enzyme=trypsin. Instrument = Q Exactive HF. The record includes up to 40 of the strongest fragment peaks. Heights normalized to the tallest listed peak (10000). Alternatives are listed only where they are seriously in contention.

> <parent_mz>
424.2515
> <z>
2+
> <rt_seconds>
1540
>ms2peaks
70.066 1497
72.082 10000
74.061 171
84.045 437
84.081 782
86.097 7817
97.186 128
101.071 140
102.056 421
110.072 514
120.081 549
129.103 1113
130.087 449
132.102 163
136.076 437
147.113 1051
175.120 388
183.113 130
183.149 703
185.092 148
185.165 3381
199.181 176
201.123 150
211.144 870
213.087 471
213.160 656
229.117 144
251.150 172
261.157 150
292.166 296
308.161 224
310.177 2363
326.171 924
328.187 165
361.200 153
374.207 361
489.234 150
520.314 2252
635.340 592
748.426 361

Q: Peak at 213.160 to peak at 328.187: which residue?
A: Gap: 115.027 | Match: aspartate (D) | Residue mass: 115.027

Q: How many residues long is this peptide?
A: Number of residues: 7.

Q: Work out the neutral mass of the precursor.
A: It is 846.488 Da, since (m/z − 1.00728) × 2 gives that value.

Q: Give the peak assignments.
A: 147.113 y1; 310.177 y2; 520.314 y4; 635.340 y5; 748.426 y6; 213.160 b2; 328.187 b3; 129.103 y1-18; 130.087 y1-17; 292.166 y2-18; 185.165 a2; 183.149 int. PI-28; 185.092 int. DP-28; 201.123 int. LD-28; 211.144 int. PI; 213.087 int. DP; 229.117 int. LD; 326.171 int. LDP; 374.207 int. PIY; 489.234 int. DPIY; 70.066 imm. P; 72.082 imm. V; 84.081 imm. K-17; 86.097 imm. L/I; 136.076 imm. Y

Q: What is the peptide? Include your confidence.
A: VLDPIYK (0.95)

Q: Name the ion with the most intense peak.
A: The peak at m/z 72.082 is imm. V: the immonium ion of valine.